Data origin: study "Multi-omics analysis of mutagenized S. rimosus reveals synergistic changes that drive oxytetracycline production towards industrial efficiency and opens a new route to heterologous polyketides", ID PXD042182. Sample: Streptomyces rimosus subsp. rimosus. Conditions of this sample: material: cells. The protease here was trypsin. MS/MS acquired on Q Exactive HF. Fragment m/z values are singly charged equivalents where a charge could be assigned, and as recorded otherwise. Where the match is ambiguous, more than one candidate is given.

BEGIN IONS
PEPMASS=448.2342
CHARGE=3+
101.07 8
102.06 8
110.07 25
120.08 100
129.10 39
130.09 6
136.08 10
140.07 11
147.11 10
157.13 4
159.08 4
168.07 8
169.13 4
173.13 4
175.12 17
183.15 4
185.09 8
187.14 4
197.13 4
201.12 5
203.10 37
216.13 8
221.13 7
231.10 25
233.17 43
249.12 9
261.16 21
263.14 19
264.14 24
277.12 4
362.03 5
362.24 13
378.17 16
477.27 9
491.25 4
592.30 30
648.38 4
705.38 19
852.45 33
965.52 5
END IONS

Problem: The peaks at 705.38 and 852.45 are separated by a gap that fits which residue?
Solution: The gap comes to 147.07. The residue that fits is phenylalanine (F), residue mass 147.07.

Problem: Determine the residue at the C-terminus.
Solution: Lysine (K)

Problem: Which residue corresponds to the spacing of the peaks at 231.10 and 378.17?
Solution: The observed gap, 147.07, agrees with the residue mass of phenylalanine (F), 147.07.

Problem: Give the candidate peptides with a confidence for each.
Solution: TEFLFLDDSKK - 0.99

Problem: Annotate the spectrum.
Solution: immonium E = 102.06, immonium F = 120.08, y1-H2O = 129.10, y1-NH3 = 130.09, y1 = 147.11, a2 = 203.10, internal SK = 216.13, b2 = 231.10, internal FL-CO = 233.17, internal EF-CO = 249.12, internal FL = 261.16, internal EF = 277.12, y3 = 362.24, b3 = 378.17, y4 = 477.27, b4 = 491.25, y5 = 592.30, y6 = 705.38, y7 = 852.45, y8 = 965.52

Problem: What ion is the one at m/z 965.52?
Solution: m/z 965.52 is identified as y8, representing the last 8 residues (LFLDDSKK), charge 1+.

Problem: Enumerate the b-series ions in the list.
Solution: b2, b3 and b4.

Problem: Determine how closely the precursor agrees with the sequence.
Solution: m/z calculated: 448.2345. Resulting error: -0.6 ppm.

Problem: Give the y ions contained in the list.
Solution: y1, y3, y4, y5, y6, y7 and y8.